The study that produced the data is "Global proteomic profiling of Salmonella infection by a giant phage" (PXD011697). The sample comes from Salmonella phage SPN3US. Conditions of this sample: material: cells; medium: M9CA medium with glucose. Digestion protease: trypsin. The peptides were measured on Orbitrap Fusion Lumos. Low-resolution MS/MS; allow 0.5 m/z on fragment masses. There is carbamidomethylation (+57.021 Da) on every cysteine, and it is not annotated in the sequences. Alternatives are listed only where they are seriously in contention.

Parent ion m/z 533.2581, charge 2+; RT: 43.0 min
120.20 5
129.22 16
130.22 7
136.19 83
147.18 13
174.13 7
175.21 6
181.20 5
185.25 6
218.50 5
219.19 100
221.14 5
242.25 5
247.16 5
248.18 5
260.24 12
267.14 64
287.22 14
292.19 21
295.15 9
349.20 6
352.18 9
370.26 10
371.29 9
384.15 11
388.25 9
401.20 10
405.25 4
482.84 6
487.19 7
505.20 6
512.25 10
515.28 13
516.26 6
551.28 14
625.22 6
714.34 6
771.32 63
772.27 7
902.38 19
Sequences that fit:
- YMGYYQLK (0.99)
Modifications: none
Molecular formula: C51H72N10O13S
Calculated monoisotopic mass: 1064.5001 Da
Matched intensity: 45%
Measured neutral mass: 1064.502 Da
Order not fixed by the main ion series: Y1-M2
Peak assignments:
129.22	y1-H2O
147.18	y1
242.25	y2-H2O
260.24	y2
267.14	a2
295.15	b2
352.18	b3
370.26	y3-H2O
388.25	y3
487.19	a4
515.28	b4
516.26	b4 iso1
551.28	y4
714.34	y5
771.32	y6
772.27	y6 iso1
902.38	y7 or b7-NH3